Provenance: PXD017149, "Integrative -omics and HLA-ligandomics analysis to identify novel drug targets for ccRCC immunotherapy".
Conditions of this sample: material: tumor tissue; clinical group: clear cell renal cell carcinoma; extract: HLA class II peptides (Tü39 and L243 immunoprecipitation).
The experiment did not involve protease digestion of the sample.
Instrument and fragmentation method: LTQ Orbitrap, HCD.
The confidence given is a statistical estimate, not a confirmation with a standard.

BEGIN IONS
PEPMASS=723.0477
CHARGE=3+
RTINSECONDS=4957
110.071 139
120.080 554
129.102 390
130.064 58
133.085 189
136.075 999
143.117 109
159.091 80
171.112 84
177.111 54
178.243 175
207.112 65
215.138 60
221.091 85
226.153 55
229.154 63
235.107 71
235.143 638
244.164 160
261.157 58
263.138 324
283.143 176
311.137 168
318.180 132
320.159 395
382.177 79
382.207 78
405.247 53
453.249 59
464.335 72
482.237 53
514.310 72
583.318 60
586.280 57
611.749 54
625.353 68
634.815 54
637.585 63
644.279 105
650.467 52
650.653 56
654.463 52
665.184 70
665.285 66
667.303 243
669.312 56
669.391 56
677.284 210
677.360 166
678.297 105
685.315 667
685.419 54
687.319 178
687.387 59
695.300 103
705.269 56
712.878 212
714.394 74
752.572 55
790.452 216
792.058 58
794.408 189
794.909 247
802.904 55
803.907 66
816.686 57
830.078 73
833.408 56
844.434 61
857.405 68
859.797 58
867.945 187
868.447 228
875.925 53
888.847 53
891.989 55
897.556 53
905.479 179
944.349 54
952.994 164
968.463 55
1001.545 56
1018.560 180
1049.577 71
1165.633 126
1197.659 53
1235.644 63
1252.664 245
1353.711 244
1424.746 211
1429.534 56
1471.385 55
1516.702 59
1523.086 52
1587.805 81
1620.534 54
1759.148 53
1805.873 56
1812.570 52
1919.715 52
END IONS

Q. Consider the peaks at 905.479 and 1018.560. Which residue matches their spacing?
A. The match is leucine or isoleucine (L/I): gap 113.081, residue mass 113.084.

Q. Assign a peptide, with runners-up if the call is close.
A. VYGIFYATSFLDLYRNPK, 0.99

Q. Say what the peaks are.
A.
mz,ion
120.080,F immonium
129.102,y1-18
136.075,Y immonium
143.117,int. GI-28
171.112,int. GI
207.112,int. YA-28
221.091,int. YG
226.153,y2-18
235.107,int. YA
235.143,a2
244.164,y2
261.157,int. IF
263.138,b2
283.143,int. FY-28
311.137,int. FY
318.180,int. GIF
320.159,b3
382.177,int. FYA
514.310,y4
583.318,y9^2
712.878,y12^2
790.452,y6
794.408,y13^2
794.909,y13^2 M+1
867.945,y14^2
868.447,y14^2 M+1
905.479,y7
952.994,y16^2
1001.545,y8-17
1018.560,y8
1165.633,y9
1235.644,y10-17
1252.664,y10
1353.711,y11
1424.746,y12
1587.805,y13

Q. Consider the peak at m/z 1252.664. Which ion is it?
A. The peak at m/z 1252.664 comes from y10, that is, the last 10 residues (SFLDLYRNPK), charge 1+.

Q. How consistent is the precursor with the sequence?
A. The m/z should be 723.0456 in theory, so the error is +2.9 ppm.